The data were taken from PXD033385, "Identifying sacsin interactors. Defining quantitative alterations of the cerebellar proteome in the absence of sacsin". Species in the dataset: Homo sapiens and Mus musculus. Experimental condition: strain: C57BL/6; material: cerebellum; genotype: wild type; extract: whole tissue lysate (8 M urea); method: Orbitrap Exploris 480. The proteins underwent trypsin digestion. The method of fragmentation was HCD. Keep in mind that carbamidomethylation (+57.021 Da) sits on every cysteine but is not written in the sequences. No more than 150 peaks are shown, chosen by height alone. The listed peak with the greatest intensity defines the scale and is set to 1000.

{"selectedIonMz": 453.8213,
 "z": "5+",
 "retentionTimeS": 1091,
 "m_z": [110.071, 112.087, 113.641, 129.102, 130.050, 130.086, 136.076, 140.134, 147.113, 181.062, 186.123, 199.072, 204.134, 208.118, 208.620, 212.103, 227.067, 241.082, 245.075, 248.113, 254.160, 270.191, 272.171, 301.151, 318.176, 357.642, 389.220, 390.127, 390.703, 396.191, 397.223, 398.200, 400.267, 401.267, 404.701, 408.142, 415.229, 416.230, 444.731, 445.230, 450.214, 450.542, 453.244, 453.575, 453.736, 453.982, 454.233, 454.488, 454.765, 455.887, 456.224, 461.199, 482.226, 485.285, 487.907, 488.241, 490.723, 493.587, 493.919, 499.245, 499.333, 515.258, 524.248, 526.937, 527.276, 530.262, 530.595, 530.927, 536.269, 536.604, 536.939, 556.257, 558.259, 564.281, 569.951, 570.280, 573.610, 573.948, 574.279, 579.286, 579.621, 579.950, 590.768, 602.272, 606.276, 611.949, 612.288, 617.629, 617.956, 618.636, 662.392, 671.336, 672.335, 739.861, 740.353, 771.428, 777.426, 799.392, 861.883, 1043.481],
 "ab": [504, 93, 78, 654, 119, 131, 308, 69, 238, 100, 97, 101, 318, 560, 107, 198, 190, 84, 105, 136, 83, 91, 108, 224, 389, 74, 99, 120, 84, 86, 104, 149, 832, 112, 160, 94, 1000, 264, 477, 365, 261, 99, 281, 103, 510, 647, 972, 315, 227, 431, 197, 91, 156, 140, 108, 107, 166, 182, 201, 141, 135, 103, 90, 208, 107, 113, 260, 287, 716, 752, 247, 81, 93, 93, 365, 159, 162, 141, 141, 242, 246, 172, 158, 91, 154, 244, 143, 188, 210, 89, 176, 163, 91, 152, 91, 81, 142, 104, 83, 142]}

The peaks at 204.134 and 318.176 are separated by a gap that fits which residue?
They sit 114.042 apart, and that matches asparagine (N) (residue mass 114.043).

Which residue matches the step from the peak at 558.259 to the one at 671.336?
A difference of 113.077 is observed; it matches leucine or isoleucine (L/I), residue mass 113.084.

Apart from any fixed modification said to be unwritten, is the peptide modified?
No modification to report.

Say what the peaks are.
110.071 is H immonium | 112.087 is R-NH3 immonium | 129.102 is y1-H2O | 130.086 is y1-NH3 | 147.113 is y1 | 186.123 is b2 | 204.134 is y2 | 208.118 is y4++ | 208.620 is y4++ iso1 | 212.103 is int(PN) | 227.067 is int(ED-H2O) | 245.075 is int(ED) | 270.191 is int(RI) | 301.151 is b3 | 318.176 is y3 | 396.191 is b7-NH3++ | 398.200 is y4-NH3 | 404.701 is b7++ | 415.229 is y4 | 416.230 is y4 iso1 | 450.214 is precursor-H2O^5 | 455.887 is b12+++ | 456.224 is b12+++ iso1 | 490.723 is b9++ | 493.587 is b13+++ | 493.919 is b13+++ iso1 | 530.262 is y5 | 536.269 is b14+++ | 536.604 is b14+++ iso1 | 536.939 is b14+++ iso2 | 558.259 is b5 | 569.951 is y15+++ | 570.280 is y15+++ iso1 | 579.286 is b15+++ | 579.621 is b15+++ iso1 | 579.950 is b15+++ iso2 | 617.629 is b16+++ | 671.336 is b6 | 672.335 is b6 iso1 | 739.861 is b13++

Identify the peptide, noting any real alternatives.
1. KGDQELHGDQTRIQEDPNGK | 0.99

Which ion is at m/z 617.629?
The identity of the m/z 617.629 peak is b16+++: the first 16 residues (KGDQELHGDQTRIQED), charge 3+.

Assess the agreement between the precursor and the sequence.
From the calculated m/z, 453.8229, an error of -3.5 ppm follows.

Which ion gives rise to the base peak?
At m/z 415.229: y4, corresponding to the last 4 residues (PNGK), charge 1+.